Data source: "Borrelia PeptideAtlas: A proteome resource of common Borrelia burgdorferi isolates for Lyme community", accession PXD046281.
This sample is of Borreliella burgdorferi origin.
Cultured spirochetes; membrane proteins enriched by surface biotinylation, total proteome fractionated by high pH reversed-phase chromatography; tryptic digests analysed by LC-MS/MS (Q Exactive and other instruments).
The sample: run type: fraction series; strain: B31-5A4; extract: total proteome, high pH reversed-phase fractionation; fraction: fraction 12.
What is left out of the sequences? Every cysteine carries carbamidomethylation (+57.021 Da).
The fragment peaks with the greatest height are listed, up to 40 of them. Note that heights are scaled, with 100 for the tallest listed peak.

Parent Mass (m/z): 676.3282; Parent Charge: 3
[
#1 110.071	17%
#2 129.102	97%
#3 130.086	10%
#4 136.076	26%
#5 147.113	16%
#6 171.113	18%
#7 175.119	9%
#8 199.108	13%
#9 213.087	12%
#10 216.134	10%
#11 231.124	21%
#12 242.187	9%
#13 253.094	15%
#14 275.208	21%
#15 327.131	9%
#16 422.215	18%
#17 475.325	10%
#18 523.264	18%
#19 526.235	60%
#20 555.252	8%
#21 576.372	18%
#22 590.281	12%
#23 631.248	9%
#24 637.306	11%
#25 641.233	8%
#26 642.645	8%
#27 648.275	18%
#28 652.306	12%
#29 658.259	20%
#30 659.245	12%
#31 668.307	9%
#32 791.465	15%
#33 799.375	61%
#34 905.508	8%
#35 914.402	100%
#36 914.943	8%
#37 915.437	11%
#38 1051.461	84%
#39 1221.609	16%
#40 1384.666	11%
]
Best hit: TPDNSKYSN[Deamidated]NNNTTSLKK
Match confidence: 45%
Could also be: TPDNSKYSNN[Deamidated]NNTTSLKK, 40%; TPDNSKYSNNN[Deamidated]NTTSLKK, 10%
These differ only in where the modification sits.
Measured neutral mass: 2025.963 Da
Ion assignments, assuming the first: 129.102: y1-H2O; 130.086: y1-NH3; 136.076: imm(Y); 147.113: y1; 171.113: a2; 199.108: b2; 275.208: y2; 327.131: int. PDN; 475.325: y4; 576.372: y5; 642.645: y17^3; 791.465: y7; 905.508: y8; 914.943: y16^2; 915.437: y16^2+i; 1221.609: y11; 1384.666: y12